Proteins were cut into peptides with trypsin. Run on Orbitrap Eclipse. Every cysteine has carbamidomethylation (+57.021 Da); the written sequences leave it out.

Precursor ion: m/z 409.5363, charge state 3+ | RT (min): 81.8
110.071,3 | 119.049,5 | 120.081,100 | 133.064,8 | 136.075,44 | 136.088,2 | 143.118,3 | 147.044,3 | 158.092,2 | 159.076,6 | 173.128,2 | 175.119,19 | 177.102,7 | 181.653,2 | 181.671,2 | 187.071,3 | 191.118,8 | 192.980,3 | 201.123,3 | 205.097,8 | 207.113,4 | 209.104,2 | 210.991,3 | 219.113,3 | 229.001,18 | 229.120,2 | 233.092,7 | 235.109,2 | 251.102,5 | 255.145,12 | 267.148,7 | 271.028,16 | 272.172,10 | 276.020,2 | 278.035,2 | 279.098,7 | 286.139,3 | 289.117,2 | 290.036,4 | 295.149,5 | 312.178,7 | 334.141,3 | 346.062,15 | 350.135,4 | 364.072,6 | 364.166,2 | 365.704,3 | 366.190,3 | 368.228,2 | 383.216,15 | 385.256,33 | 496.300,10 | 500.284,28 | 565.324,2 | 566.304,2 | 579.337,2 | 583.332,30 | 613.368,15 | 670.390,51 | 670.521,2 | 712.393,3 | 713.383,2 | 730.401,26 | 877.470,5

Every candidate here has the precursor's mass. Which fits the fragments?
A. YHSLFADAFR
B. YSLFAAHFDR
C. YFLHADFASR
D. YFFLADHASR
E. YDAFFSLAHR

Pick E, YDAFFSLAHR.

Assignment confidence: 99%
Fragment ions:
ion	m/z
immonium H	110.071
immonium F	120.081
immonium Y	136.075
y1-17	158.092
internal DA-28	159.076
internal SL-28	173.128
y1	175.119
internal DA	187.071
internal AF-28	191.118
internal SL	201.123
internal FS-28	207.113
internal AH	209.104
internal AF	219.113
internal FS	235.109
a2	251.102
b2	279.098
y2-17	295.149
y2	312.178
internal DAF	334.141
b3	350.135
y6(2+)	365.704
y3-17	366.190
y3	383.216
y4	496.300
y5-18	565.324
y5-17	566.304
y5	583.332
y6-18	712.393
y6	730.401
y7	877.470
Probable co-eluting peptide: FGLDLPR, 2+, precursor 409.23. Ions: b2 205.097, y2 272.172, y3 385.256, y4 500.284, y5 613.368, y6 670.390